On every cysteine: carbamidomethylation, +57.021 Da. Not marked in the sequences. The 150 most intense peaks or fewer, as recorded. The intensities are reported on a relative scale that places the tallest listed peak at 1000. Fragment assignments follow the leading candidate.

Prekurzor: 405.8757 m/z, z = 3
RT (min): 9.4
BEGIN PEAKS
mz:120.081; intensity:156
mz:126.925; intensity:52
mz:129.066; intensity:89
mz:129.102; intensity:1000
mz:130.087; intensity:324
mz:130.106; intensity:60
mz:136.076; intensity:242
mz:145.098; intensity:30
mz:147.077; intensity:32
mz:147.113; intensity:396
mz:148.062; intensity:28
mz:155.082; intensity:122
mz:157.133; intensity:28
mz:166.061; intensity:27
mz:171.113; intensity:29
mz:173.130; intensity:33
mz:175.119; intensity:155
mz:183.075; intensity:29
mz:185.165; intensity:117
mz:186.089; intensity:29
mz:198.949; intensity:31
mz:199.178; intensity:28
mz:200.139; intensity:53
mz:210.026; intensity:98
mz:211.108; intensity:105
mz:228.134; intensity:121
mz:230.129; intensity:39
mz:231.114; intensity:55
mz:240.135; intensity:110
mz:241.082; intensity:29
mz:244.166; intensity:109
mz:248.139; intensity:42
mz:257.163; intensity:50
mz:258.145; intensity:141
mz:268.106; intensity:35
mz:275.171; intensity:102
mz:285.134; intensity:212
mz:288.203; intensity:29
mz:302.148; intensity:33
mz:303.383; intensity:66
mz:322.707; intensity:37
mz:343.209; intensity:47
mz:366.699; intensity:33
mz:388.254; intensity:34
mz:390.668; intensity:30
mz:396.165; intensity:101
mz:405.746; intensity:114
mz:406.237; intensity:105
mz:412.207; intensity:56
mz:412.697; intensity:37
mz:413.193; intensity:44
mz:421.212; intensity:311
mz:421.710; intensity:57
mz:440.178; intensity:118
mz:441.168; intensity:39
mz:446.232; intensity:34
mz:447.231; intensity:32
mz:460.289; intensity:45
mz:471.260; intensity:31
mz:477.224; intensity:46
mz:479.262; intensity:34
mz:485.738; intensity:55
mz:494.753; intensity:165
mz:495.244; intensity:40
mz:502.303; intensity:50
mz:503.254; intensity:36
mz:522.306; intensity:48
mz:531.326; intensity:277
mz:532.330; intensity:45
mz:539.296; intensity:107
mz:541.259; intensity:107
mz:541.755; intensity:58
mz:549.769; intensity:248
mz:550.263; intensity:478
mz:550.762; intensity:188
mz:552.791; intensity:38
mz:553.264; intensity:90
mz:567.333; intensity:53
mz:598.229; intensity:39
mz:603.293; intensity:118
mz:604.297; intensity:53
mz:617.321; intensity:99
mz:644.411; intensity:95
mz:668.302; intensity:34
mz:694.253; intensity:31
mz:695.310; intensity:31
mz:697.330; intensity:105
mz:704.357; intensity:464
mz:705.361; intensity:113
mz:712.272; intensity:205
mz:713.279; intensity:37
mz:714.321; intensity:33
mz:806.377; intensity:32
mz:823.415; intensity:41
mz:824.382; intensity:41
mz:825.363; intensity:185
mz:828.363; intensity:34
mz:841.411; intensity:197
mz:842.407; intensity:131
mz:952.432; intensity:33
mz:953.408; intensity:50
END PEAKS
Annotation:
y1+ 147.113
y2+ 275.171
y3+ 388.254
y4+ 502.303
y5+ 617.321
y6+ 704.357
y7+ 841.411
y7++ 421.212
b2+ 228.134
b6+ 714.321
b7+ 828.363
y1-H2O+ 129.102
y1-NH3+ 130.087
y2-H2O+ 257.163
y2-NH3+ 258.145
y7-NH3+ 824.382
y7-H2O++ 412.207
y7-NH3++ 412.697
y8-H2O++ 485.738
y9-H2O++ 549.769
y9-NH3++ 550.263
b2-NH3+ 211.108
a2+ 200.139
FH internal 285.134
QFH internal 413.193
imm(F) 120.081
y1-H2O+ isotope 130.106
y7++ isotope 421.710
y9-NH3++ isotope 550.762
y6+ isotope 705.361
y7+ isotope 842.407
Proposed peptide: VQFHSDNLQK - 99%
Modifications: none
Formula: C53H82N16O17
Precursor neutral mass: 1214.605 Da

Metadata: Digestion of the proteins employed trypsin. Dissociation method: HCD.